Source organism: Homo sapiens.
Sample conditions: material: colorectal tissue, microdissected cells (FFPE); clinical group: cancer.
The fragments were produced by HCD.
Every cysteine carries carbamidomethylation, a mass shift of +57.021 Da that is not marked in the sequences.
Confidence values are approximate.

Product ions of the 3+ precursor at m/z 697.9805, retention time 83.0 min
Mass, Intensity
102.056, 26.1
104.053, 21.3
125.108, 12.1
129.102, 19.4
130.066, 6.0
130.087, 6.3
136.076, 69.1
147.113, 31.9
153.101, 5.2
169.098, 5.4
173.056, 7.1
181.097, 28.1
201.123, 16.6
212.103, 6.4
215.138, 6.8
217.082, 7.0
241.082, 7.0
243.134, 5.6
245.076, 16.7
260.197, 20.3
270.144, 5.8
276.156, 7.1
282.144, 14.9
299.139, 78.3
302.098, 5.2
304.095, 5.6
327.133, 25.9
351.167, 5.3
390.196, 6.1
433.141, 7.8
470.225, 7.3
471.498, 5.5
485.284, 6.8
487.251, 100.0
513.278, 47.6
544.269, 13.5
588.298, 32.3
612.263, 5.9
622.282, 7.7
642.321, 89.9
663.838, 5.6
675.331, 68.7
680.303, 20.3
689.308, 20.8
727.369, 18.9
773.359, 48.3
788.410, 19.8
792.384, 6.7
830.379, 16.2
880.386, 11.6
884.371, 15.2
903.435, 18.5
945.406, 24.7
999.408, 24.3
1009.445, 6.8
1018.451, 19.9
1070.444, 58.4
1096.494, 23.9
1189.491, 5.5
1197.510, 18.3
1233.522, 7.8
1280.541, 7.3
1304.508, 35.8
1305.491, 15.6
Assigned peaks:
y1	147.113
y2	276.156
y3	390.196
y4	487.251
y5	588.298
y6	675.331
y7	788.410
y8	903.435
y9	1018.451
b5	513.278
b6	642.321
b7	773.359
b8	830.379
b9	945.406
b11	1189.491
b12	1304.508
y1-H2O	129.102
y1-NH3	130.087
y2-NH3²⁺	130.066
y4-NH3	470.225
a5	485.284
int. GD	173.056
int. LS	201.123
int. PN	212.103
int. DE-CO	217.082
int. DE	245.076
int. GDE	302.098
int. MGD	304.095
int. EMGD	433.141
immonium E	102.056
immonium M	104.053
Interpretation: REAGVEMGDEDDLSTPNEK (confidence 0.99)
Elemental formula: C83H134N24O37S | Monoisotopic mass: 2090.9062 Da | Backbone bonds with an ion: 14 of 18 | From protein: Aspartate--tRNA ligase, cytoplasmic (DARS1, P14868) | Protein positions: 356-374 | Organism: Homo sapiens | Precursor neutral mass: 2090.920 Da